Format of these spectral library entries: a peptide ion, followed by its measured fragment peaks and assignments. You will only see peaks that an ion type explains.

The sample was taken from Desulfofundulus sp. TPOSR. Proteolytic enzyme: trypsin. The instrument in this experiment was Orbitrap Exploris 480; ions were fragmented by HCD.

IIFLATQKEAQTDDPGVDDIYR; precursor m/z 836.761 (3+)
1593.711 [7] = y14+
1574.831 [3] = b14+
1464.669 [7] = y13+
1393.633 [4] = y12+
1376.620 [3] = y12-NH3+
1265.574 [14] = y11+
1164.526 [11] = y10+
1141.568 [18] = y20++
1133.055 [8] = y20-NH3++
1132.543 [3] = y20-H2O++
1115.638 [5] = b10+
1068.023 [9] = y19++
1059.514 [4] = y19-NH3++
1049.491 [13] = y9+
1044.612 [3] = b9+
1011.481 [14] = y18++
1002.974 [5] = y18-NH3++
975.957 [11] = y17++
934.467 [100] = y8+
916.927 [6] = y16-NH3++
916.424 [4] = y16-H2O++
861.416 [4] = y15++
788.355 [4] = y14-H2O++
780.386 [7] = y6+
681.322 [16] = y5+
566.293 [12] = y4+
487.330 [4] = b4+
467.736 [32] = y8++
459.335 [4] = a4+
451.268 [12] = y3+
445.282 [7] = int IFLA
374.245 [29] = b3+
338.185 [4] = y2+
332.198 [5] = int FLA
332.110 [3] = int TDD
261.161 [14] = int IF
233.166 [14] = int IF-CO
227.176 [43] = b2+
199.181 [53] = a2+
175.120 [6] = y1+
155.082 [3] = int PG
120.081 [13] = imm(F)
Confidence in the match: confident, 99%

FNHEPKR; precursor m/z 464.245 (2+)
666.371 [58] = y5+
529.311 [70] = y4+
528.226 [17] = b4+
511.301 [10] = y4-H2O+
455.732 [86] = precursor-NH3++
400.268 [100] = y3+
399.180 [17] = b3+
390.712 [47] = y6++
382.201 [40] = y6-NH3++
381.167 [14] = b3-H2O+
333.690 [98] = y5++
267.111 [23] = int HE
262.122 [12] = b2+
245.093 [10] = b2-NH3+
175.120 [48] = y1+
120.081 [52] = imm(F)
110.072 [39] = imm(H)
Confidence in the match: confident, 99%